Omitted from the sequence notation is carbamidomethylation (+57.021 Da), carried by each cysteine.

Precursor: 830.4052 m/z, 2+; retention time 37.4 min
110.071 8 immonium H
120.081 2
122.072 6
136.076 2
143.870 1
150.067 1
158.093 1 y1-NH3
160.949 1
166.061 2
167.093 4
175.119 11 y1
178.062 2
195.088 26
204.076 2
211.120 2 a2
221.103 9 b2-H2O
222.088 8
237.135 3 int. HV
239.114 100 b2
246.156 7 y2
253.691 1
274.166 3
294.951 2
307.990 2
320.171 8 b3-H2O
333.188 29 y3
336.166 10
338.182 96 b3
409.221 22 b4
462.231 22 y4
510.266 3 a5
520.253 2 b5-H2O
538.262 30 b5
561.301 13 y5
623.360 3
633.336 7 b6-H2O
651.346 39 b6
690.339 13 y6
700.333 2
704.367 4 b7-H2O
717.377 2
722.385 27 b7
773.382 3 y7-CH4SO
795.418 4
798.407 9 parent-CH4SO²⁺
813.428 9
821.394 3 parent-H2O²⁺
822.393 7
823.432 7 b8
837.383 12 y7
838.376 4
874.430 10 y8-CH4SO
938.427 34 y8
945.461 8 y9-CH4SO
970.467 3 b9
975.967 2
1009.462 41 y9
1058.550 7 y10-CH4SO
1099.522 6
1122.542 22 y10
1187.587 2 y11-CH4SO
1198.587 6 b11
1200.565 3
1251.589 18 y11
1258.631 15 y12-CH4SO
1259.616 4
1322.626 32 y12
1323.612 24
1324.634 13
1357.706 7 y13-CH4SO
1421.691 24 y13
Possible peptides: {"THVAELATM[+15.9949]EVESAR": "high"}
PTMs: oxidation on M9; Chemical formula: C68H114N20O26S; Theoretical neutral mass: 1658.7934 Da; Cleavages seen: 13 of 14; Taxon: Homo sapiens; Precursor neutral mass: 1658.796 Da; Order taken from the database: T1-H2

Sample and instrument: Biological source: Homo sapiens. Ion dissociation was performed by HCD.